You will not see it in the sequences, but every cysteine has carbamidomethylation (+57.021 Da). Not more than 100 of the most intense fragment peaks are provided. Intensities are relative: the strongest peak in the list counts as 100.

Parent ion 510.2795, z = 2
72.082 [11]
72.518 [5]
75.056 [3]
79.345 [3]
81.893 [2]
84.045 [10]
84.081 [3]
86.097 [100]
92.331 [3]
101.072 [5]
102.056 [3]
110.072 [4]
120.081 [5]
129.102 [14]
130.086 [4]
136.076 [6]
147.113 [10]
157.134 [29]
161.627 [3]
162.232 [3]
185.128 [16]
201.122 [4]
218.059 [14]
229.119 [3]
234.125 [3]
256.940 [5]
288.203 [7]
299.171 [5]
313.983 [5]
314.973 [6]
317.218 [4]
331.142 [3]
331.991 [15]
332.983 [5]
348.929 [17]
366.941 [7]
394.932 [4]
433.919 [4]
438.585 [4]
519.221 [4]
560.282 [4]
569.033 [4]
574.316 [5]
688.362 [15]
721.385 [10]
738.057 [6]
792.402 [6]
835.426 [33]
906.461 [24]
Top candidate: IANFEQVAK
Conf.: very strong
PTMs: none; Theoretical neutral mass: 1018.5447 Da; Precursor error: -0.3 ppm; Matched intensity: 64%; Backbone bonds with an ion: 6 of 8; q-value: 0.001; Source protein: asparagine--tRNA ligase (GSPATT00017883001, A0DKI6); Residues: 60-68; Residues whose order the peaks leave open: E5-Q6, V7-A8
Identified fragments: 86.10: imm(L/I) | 835.43: y7 | 157.13: a2 | 906.46: y8 | 185.13: b2 | 129.10: y1-H2O | 72.08: imm(V) | 84.05: imm(E-H2O) | 147.11: y1 | 721.39: y6 | 120.08: imm(F) | 574.32: y5 | 299.17: b3 | 101.07: imm(Q) | 519.22: int NFEQ | 317.22: y3 | 201.12: y2-NH3 | 130.09: y1-NH3 | 84.08: imm(K-NH3) | 102.06: imm(E)

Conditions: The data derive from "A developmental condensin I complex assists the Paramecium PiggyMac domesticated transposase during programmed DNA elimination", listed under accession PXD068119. The sample was prepared from Paramecium tetraurelia. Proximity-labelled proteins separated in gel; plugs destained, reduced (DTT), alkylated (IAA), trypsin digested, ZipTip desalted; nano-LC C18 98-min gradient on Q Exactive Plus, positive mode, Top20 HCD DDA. The peptides come from proteins digested with trypsin.